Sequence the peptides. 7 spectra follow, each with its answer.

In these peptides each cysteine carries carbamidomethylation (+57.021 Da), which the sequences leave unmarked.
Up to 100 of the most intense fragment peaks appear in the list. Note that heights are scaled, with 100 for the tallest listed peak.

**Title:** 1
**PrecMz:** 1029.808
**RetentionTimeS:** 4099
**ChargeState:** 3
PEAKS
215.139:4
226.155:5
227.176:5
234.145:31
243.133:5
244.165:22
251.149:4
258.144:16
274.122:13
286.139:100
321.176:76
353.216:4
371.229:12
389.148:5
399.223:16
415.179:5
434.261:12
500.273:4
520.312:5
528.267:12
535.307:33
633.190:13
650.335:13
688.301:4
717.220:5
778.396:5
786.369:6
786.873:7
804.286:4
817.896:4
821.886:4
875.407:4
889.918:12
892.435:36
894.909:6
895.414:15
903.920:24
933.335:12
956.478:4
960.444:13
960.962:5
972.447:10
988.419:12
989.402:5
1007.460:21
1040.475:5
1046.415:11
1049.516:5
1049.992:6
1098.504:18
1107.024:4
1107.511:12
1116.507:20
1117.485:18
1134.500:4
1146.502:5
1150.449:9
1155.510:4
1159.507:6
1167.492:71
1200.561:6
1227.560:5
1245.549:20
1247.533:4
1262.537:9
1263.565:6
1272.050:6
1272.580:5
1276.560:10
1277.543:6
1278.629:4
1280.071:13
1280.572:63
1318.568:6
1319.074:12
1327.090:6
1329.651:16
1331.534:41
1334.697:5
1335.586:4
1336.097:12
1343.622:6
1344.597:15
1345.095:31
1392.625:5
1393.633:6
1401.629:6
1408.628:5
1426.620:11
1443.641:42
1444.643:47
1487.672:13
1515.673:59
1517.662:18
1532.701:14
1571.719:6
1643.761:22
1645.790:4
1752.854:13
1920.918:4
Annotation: 234.145 -> y2, 321.176 -> y3, 434.261 -> y4, 1007.460 -> y9, 1167.492 -> y10, 1280.572 -> y11, 1443.641 -> y12, 1571.719 -> y13, 786.369 -> y13^2, 821.886 -> y14^2, 1049.516 -> y18^2, 1107.024 -> y19^2, 1280.071 -> y22^2, 1344.597 -> y23^2, 286.139 -> b3, 399.223 -> b4, 528.267 -> b5, 688.301 -> b6, 1331.534 -> b12, 1444.643 -> b13, 1515.673 -> b14, 1643.761 -> b15, 903.920 -> b16^2, 1040.475 -> b18^2, 1327.090 -> b23^2, 1150.449 -> y10-NH3, 1263.565 -> y11-NH3, 1098.504 -> y19-NH3^2, 1335.586 -> y23-H2O^2, 1336.097 -> y23-NH3^2, 1392.625 -> y24-NH3^2, 1426.620 -> b13-H2O, 894.909 -> b16-H2O^2, 895.414 -> b16-NH3^2, 1318.568 -> b23-NH3^2, 258.144 -> a3, 371.229 -> a4, 500.273 -> a5, 1487.672 -> a14, 215.139 -> internal-LE-CO, 227.176 -> internal-LL, 243.133 -> internal-LE, 274.122 -> internal-IC, 786.873 -> y13^2 iso1, 1319.074 -> b23-NH3^2 iso1, 1345.095 -> y23^2 iso1
Assignment: GDLLECADDRADLAKYICENQDSISSK via the M+1 peak, fairly confident, 90%
Mods: only the fixed ones
Measured neutral mass: 3086.402 Da (M+1 peak)

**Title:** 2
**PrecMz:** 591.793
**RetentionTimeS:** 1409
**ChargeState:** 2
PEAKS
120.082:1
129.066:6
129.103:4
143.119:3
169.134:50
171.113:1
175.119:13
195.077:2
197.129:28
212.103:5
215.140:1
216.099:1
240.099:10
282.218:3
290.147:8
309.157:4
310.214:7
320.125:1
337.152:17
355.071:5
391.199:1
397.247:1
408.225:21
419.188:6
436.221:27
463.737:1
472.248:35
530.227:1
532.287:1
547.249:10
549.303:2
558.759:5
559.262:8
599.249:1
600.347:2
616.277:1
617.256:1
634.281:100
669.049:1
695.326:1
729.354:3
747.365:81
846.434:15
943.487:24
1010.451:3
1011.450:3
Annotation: 175.119 -> y1, 290.147 -> y2, 419.188 -> y3, 547.249 -> y4, 634.281 -> y5, 747.365 -> y6, 846.434 -> y7, 943.487 -> y8, 472.248 -> y8^2, 240.099 -> b2, 337.152 -> b3, 436.221 -> b4, 549.303 -> b5, 530.227 -> y4-NH3, 616.277 -> y5-H2O, 617.256 -> y5-NH3, 729.354 -> y6-H2O, 463.737 -> y8-NH3^2, 320.125 -> b3-NH3, 212.103 -> a2, 309.157 -> a3, 408.225 -> a4, 169.134 -> internal-PV-CO, 197.129 -> internal-PV, 216.099 -> internal-SQ, 310.214 -> internal-PVI, 397.247 -> internal-PVIS
Assignment: (pyro)-QQPVISQEDR, confident, 99%
Mods: cyclisation to pyroglutamate on the N-terminus
Measured neutral mass: 1181.571 Da

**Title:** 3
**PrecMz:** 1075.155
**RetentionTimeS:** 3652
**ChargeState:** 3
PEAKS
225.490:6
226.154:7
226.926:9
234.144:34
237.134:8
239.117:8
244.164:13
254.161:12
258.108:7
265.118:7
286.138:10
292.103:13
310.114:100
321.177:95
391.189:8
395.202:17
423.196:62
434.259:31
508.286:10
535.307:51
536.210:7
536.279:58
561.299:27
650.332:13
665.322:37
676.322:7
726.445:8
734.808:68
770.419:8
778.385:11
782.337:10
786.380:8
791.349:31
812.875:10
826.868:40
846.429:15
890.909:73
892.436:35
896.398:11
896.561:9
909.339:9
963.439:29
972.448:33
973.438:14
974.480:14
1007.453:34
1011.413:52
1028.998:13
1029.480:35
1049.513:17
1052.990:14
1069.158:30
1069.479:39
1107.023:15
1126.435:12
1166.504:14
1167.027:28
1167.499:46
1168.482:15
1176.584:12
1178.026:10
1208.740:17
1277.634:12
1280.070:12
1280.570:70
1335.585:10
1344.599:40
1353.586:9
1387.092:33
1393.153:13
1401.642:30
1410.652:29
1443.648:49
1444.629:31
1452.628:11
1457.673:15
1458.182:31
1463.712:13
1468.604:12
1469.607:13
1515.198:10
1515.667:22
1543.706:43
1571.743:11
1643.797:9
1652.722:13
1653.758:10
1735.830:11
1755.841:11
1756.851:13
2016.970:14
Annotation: 234.144 -> y2, 321.177 -> y3, 434.259 -> y4, 1007.453 -> y9, 1167.499 -> y10, 1280.570 -> y11, 1443.648 -> y12, 1571.743 -> y13, 786.380 -> y13^2, 1755.841 -> y15, 1049.513 -> y18^2, 1107.023 -> y19^2, 1280.070 -> y22^2, 1344.599 -> y23^2, 1457.673 -> y25^2, 1515.198 -> y26^2, 1543.706 -> y27^2, 310.114 -> b3, 423.196 -> b4, 536.279 -> b5, 665.322 -> b6, 896.398 -> b8, 1011.413 -> b9, 1126.435 -> b10, 1353.586 -> b12, 1468.604 -> b13, 734.808 -> b13^2, 791.349 -> b14^2, 1652.722 -> b15, 826.868 -> b15^2, 890.909 -> b16^2, 972.448 -> b17^2, 1028.998 -> b18^2, 812.875 -> y14-H2O^2, 292.103 -> b3-H2O, 1335.585 -> b12-H2O, 782.337 -> b14-H2O^2, 963.439 -> b17-H2O^2, 1387.092 -> b24-NH3^2, 395.202 -> a4, 508.286 -> a5, 1069.158 -> precursor-H2O^3, 1069.479 -> precursor-NH3^3, 286.138 -> internal-GDL, 1458.182 -> y25^2 iso1, 1469.607 -> b13 iso1, 1756.851 -> y15 iso1
Assignment: HGDLLECADDRADLAKYICENQDSISSK, confident, 99%
Mods: only the fixed ones
Measured neutral mass: 3222.443 Da

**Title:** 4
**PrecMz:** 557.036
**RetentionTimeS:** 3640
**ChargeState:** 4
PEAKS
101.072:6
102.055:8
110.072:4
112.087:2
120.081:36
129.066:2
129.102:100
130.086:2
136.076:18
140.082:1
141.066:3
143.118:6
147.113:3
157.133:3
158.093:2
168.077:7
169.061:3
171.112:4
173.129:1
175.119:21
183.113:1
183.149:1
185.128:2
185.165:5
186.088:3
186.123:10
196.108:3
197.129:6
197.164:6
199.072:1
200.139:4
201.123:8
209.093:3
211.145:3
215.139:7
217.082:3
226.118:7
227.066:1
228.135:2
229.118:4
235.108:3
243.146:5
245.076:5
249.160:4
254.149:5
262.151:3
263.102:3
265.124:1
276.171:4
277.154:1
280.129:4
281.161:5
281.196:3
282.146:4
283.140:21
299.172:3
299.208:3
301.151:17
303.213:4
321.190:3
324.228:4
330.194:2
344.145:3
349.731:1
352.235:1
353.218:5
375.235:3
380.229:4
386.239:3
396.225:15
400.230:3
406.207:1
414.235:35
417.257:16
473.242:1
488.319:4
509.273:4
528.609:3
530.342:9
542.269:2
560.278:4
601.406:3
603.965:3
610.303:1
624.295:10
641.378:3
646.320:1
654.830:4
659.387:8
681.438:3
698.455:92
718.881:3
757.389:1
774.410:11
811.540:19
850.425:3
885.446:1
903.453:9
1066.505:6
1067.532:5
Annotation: 175.119 -> y1, 303.213 -> y2, 417.257 -> y3, 530.342 -> y4, 659.387 -> y5, 330.194 -> y5^2, 774.410 -> y6, 903.453 -> y7, 654.830 -> y10^2, 718.881 -> y11^2, 528.609 -> y12^3, 186.088 -> b2, 299.172 -> b3, 400.230 -> y3-NH3, 641.378 -> y5-H2O, 321.190 -> y5-H2O^2, 757.389 -> y6-NH3, 885.446 -> y7-H2O, 646.320 -> y10-NH3^2, 168.077 -> b2-H2O, 169.061 -> b2-NH3, 281.161 -> b3-H2O, 282.146 -> b3-NH3, 380.229 -> b4-H2O, 509.273 -> b5-H2O, 624.295 -> b6-H2O, 101.072 -> a1, 158.093 -> a2, 344.145 -> internal-VED, 406.207 -> internal-NKY, 102.055 -> immonium E, 112.087 -> immonium R-NH3, 120.081 -> immonium F, 136.076 -> immonium Y
Assignment: QGLVEDFKNKYEDEINKR, confident, 99%
Mods: none
Measured neutral mass: 2224.115 Da

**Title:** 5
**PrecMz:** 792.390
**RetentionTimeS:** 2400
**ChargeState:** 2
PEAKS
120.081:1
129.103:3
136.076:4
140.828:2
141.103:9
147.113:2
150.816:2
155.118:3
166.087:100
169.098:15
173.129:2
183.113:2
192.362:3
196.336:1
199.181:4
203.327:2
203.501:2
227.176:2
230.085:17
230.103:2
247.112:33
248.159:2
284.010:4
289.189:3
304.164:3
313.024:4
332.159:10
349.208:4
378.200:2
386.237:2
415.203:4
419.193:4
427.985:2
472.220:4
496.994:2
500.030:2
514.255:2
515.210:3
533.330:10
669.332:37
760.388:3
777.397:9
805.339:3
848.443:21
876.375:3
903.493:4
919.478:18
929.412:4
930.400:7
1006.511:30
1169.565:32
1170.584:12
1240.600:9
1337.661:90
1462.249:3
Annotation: 147.113 -> y1, 248.159 -> y2, 349.208 -> y3, 533.330 -> y5, 777.397 -> y7, 848.443 -> y8, 919.478 -> y9, 1006.511 -> y10, 1169.565 -> y11, 1240.600 -> y12, 1337.661 -> y13, 669.332 -> y13^2, 247.112 -> b2, 415.203 -> b4, 129.103 -> y1-H2O, 183.113 -> b2-CH4SO, 760.388 -> precursor-CH4SO^2, 141.103 -> internal-PA-CO, 169.098 -> internal-PA, 332.159 -> internal-PAY, 419.193 -> internal-PAYS, 136.076 -> immonium Y
Assignment: VM(ox)PAYSAAEDALTTK, confident, 99%
Mods: oxidation on M2
Measured neutral mass: 1582.765 Da

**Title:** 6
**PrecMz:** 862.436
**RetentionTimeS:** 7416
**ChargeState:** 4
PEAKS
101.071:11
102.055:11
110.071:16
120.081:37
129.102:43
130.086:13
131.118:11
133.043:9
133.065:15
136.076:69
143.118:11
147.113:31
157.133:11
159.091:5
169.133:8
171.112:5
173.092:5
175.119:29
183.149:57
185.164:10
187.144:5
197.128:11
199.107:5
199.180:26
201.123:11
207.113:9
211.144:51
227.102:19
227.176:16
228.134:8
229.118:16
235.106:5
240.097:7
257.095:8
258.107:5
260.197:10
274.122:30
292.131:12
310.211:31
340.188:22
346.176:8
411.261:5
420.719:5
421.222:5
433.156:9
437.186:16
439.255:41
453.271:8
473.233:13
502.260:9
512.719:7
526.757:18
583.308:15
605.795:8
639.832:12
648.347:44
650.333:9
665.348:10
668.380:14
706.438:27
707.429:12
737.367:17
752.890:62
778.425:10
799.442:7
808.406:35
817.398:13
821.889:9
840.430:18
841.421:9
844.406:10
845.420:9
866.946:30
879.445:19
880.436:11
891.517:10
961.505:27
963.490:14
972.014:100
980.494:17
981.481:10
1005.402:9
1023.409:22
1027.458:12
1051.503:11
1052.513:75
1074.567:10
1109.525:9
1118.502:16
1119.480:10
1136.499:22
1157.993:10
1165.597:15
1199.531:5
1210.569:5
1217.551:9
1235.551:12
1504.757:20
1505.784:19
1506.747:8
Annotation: 175.119 -> y1, 668.380 -> y5, 840.430 -> y7, 420.719 -> y7^2, 1052.513 -> y9, 526.757 -> y9^2, 1165.597 -> y10, 583.308 -> y10^2, 639.832 -> y11^2, 752.890 -> y13^2, 502.260 -> y13^3, 817.398 -> y14^2, 866.946 -> y15^2, 972.014 -> y17^2, 648.347 -> y17^3, 1235.551 -> b10, 1504.757 -> b13, 808.406 -> y14-H2O^2, 1217.551 -> b10-H2O, 963.490 -> b17-NH3^2, 310.211 -> internal-IVP, 340.188 -> internal-PEI, 439.255 -> internal-PIVE, 453.271 -> internal-PEIL, 665.348 -> internal-PIVEPE, 101.071 -> immonium Q, 102.055 -> immonium E, 110.071 -> immonium H, 133.043 -> immonium C(cam), 136.076 -> immonium Y, 421.222 -> y7^2 iso1
Assignment: (carb)-ARYASICQQNGIVPIVEPEILPDGDHDLKR, fairly confident, 90%
Mods: carbamylation on the N-terminus
Measured neutral mass: 3445.715 Da

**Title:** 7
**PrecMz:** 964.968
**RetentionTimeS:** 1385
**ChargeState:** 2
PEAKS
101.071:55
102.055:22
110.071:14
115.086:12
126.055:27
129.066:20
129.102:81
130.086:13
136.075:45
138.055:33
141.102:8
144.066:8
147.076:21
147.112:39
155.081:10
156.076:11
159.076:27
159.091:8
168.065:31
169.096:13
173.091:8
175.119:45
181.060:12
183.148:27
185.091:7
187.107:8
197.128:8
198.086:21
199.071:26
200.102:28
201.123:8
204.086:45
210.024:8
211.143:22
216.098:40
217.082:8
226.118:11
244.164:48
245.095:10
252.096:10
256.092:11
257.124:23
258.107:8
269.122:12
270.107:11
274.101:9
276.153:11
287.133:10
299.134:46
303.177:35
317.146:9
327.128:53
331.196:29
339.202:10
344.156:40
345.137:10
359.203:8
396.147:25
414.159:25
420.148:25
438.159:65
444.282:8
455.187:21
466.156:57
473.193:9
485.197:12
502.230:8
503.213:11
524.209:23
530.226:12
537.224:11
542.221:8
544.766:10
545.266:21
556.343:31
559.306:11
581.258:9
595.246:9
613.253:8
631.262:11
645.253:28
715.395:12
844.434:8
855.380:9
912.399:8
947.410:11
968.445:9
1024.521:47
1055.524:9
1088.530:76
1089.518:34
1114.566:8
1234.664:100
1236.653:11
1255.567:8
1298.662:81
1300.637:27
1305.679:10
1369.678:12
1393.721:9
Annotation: 147.112 -> y1, 244.164 -> y2, 331.196 -> y3, 444.282 -> y4, 559.306 -> y5, 715.395 -> y7, 844.434 -> y8, 1088.530 -> y10, 544.766 -> y10^2, 1298.662 -> y12, 1369.678 -> y13, 217.082 -> b2, 274.101 -> b3, 345.137 -> b4, 473.193 -> b5, 631.262 -> b7, 129.102 -> y1-H2O, 130.086 -> y1-NH3, 1024.521 -> y10-CH4SO, 1234.664 -> y12-CH4SO, 199.071 -> b2-H2O, 256.092 -> b3-H2O, 327.128 -> b4-H2O, 455.187 -> b5-H2O, 542.221 -> b6-H2O, 613.253 -> b7-H2O, 102.055 -> a1, 317.146 -> a4, 198.086 -> internal-SGA-H2O, 216.098 -> internal-SGA, 257.124 -> internal-GAQ, 269.122 -> internal-AQS-H2O, 287.133 -> internal-AQS, 344.156 -> internal-SGAQ, 530.226 -> internal-PM(ox)EGV, 645.253 -> internal-PM(ox)EGVD, 101.071 -> immonium Q
Assignment: ESGAQSAPLPM(ox)EGVDISPK, confident, 99%
Mods: oxidation on M11
Measured neutral mass: 1927.921 Da

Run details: The biological source of the sample is Homo sapiens. Which fragmentation method? HCD.